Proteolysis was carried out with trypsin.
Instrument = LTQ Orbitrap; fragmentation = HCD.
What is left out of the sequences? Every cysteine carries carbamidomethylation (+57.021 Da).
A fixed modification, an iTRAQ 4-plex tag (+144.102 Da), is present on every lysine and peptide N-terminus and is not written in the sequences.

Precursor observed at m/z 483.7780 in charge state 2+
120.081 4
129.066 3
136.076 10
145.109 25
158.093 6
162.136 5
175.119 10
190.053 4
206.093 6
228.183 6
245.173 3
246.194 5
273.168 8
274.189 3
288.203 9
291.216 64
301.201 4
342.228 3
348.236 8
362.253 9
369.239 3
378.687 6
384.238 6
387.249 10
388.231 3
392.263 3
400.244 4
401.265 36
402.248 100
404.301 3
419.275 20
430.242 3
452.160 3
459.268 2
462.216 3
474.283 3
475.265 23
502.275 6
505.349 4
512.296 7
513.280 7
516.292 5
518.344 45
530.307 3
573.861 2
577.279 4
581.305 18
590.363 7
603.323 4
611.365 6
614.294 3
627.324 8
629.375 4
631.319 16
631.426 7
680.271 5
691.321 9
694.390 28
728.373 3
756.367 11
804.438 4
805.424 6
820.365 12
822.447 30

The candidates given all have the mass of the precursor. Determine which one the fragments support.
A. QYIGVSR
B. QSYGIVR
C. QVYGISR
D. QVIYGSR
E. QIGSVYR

E, that is, QIGSVYR.

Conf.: near certain
Fragment assignments:
mz,ion
175.119,y1
581.305,y5
694.390,y6
273.168,b1
530.307,b4
629.375,b5
158.093,y1-NH3
512.296,b4-H2O
513.280,b4-NH3
611.365,b5-H2O
245.173,a1
475.265,parent-NH3++
136.076,imm(Y)
145.109,tag ion